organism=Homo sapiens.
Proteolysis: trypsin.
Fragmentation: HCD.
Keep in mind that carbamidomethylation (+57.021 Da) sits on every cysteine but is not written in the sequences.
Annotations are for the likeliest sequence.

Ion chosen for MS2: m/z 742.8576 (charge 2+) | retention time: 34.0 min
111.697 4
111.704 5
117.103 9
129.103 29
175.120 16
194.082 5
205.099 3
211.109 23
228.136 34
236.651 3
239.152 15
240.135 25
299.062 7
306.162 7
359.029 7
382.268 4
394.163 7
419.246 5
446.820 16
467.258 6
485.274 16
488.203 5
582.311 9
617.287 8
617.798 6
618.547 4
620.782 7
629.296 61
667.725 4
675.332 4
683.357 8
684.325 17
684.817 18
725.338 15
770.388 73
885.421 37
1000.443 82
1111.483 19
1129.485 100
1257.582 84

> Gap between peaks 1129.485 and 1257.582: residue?
Here the gap is 128.097, a match for lysine (K) with its residue mass of 128.095.

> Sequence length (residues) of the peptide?
12 residues.

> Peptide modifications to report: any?
Yes, it carries deamidation on N6.

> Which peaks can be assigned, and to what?
y1 175.12 | y2 306.16 | y3 419.25 | y4 582.31 | y5 683.36 | y6 770.39 | y7 885.42 | y8 1000.44 | y9 1129.49 | y10 1257.58 | y10^2+ 629.30 | b2 228.14 | b4 485.27 | y9-H2O 1111.48 | y10-NH3^2+ 620.78 | y11-H2O^2+ 684.33 | y11-NH3^2+ 684.82 | b2-NH3 211.11 | b4-H2O 467.26 | internal-KEDN(deam) 488.20

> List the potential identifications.
VQKEDN(deam)STYIMR (high, 99%)

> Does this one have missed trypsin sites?
Yes, 1: after K3.

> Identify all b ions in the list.
b2 and b4.

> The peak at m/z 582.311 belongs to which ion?
The ion at m/z 582.311 is y4, corresponding to the last 4 residues (YIMR), charge 1+.